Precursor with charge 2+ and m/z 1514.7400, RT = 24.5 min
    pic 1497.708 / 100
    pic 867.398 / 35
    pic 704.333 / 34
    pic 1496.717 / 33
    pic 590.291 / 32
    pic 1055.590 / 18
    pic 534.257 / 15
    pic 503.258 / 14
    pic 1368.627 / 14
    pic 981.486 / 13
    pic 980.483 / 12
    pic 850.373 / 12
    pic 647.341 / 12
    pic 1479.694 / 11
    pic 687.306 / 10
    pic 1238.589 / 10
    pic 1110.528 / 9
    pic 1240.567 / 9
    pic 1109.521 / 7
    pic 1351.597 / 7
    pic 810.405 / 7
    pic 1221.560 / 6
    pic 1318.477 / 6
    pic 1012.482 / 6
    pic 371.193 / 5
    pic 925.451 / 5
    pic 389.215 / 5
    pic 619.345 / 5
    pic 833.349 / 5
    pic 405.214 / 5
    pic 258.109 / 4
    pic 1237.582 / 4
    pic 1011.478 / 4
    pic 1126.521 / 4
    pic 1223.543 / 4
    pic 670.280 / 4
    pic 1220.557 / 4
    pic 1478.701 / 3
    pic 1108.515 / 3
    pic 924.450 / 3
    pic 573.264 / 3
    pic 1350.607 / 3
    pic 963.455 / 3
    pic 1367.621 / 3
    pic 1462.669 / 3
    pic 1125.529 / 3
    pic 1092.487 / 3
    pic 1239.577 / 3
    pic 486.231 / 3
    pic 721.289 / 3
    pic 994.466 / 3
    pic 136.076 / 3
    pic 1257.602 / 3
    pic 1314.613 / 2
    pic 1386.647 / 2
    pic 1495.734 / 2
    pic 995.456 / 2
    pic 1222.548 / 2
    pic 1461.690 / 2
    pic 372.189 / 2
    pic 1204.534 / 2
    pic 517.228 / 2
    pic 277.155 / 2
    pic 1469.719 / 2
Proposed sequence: [+42.0106]-YEASILTHDSSIRYLQEIYNSNNQK (very likely, 90%)
Modifications: acetylation on the N-terminus | Calculated monoisotopic mass: 3027.4574 Da | Intensity explained: 48% | Bonds covered: 8 of 24 | Protein match: Fibrinogen gamma chain (FGG, P02679) | Species: Homo sapiens
What each peak is:
  389.215 y3
  503.258 y4
  590.291 y5
  704.333 y6
  867.398 y7
  980.483 y8
  1109.521 y9
  1237.582 y10
  372.189 y3-NH3
  486.231 y4-NH3
  573.264 y5-NH3
  687.306 y6-NH3
  850.373 y7-NH3
  963.455 y8-NH3
  1220.557 y10-NH3
  1496.717 y12-NH3
  258.109 int QE
  277.155 int YL
  371.193 int LQE
  405.214 int YLQ
  534.257 int YLQE
  136.076 imm(Y)
  981.486 y8 isotope
  1110.528 y9 isotope

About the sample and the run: Sample origin: Homo sapiens. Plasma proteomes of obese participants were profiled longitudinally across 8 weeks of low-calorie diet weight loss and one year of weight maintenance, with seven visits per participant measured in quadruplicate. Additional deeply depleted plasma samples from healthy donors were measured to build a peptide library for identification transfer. Experimental condition: material: blood plasma; clinical group: obesity; extract: undepleted plasma digest. Proteins were subjected to digestion with trypsin. Frag. method: HCD.